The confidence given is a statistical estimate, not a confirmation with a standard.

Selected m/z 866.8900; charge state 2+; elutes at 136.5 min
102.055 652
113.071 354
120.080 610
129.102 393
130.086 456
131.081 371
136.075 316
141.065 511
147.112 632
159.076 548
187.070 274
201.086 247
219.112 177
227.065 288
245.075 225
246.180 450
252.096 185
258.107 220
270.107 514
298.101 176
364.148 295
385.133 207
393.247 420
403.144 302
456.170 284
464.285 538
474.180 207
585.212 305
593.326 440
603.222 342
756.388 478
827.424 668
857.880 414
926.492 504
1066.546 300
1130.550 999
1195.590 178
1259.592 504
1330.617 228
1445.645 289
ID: GTEDAEGM[Oxidation]VAYEAFVK
Probability: 99%
PTMs: oxidation on M8
Mass error: -0.4 ppm
Bonds covered: 13 of 15
Source protein: BMA-MLC-3 (Bma-mlc-3, A0A4E9F0X4)
Location: 125-140
Taxon: Brugia malayi
Precursor neutral mass: 1731.765 Da
Ions assigned: 102.055 E immonium; 120.080 F immonium; 129.102 y1-H2O; 130.086 y1-NH3; 131.081 a2; 136.075 Y immonium; 141.065 b2-H2O; 147.112 y1; 159.076 b2; 187.070 internal DA; 201.086 internal AE; 219.112 internal AF; 227.065 internal ED-H2O; 245.075 internal ED; 246.180 y2; 258.107 internal AEG; 270.107 b3-H2O; 364.148 internal AYE; 385.133 b4-H2O; 393.247 y3; 403.144 b4; 456.170 b5-H2O; 464.285 y4; 474.180 b5; 585.212 b6-H2O; 593.326 y5; 603.222 b6; 756.388 y6; 827.424 y7; 857.880 precursor-H2O(2+); 926.492 y8; 1066.546 y10-CH4SO; 1130.550 y10; 1195.590 y11-CH4SO; 1259.592 y11; 1330.617 y12; 1445.645 y13

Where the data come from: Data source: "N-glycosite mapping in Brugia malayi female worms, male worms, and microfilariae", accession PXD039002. Sample: Brugia malayi. Sample conditions: material: whole worms; time: adult male; treatment: PNGase F deglycosylation in 18O water; extract: total tryptic peptides (no enrichment). Protease for the digest: trypsin. Spectrometer: Q Exactive.